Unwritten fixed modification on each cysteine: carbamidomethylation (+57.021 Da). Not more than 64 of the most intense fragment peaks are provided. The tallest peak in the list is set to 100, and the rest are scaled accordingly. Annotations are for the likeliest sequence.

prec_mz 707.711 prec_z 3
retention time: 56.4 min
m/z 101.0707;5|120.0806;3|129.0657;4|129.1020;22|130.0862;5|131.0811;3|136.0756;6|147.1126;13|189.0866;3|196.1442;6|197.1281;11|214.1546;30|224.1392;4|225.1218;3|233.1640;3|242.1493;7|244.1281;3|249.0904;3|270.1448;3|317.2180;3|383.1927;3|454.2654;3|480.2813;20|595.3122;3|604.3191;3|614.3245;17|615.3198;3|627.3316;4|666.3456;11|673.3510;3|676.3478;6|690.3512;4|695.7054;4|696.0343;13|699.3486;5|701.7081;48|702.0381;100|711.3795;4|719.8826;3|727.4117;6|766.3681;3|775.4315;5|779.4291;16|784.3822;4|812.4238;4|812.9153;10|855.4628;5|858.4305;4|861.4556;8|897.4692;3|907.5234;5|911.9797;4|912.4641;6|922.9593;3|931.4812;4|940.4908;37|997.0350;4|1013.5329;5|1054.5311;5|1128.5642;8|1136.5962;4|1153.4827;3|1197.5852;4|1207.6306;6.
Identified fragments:
101.0707,a1+
129.1020,y1-H2O+
130.0862,y1-NH3+
136.0756,immonium Y
147.1126,y1+
214.1546,a2+
224.1392,b2-H2O+
225.1218,b2-NH3+
242.1493,b2+
244.1281,int(DK)
317.2180,y3+
383.1927,b4-NH3+
454.2654,y8++
480.2813,y4+
595.3122,y5+
604.3191,y11++
627.3316,y18+++
666.3456,y6+
701.7081,precursor-H2O+++
702.0381,precursor-NH3+++
711.3795,y13++
719.8826,b14-NH3++
775.4315,y14++
779.4291,y7+
784.3822,b8-NH3+
812.4238,b16-H2O++
812.9153,b16-NH3++
861.4556,y16++
897.4692,b9-NH3+
907.5234,y8+
911.9797,y17++
922.9593,b18-NH3++
940.4908,y18++
997.0350,y19++
1136.5962,y10+
1207.6306,y11+
Leading candidate: QIGTGDKTIANDKLADYGLK - 99%
Formula: C92H153N25O32
Theoretical neutral mass: 2120.1113 Da
Explained intensity: 74%
Bond coverage: 15 of 19
Precursor neutral mass: 2120.111 Da

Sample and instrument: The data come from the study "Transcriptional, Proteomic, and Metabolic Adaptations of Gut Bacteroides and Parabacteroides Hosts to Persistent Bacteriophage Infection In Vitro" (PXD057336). Protein cleavage by trypsin. Mass spectrometer Orbitrap Exploris 480, fragmentation HCD.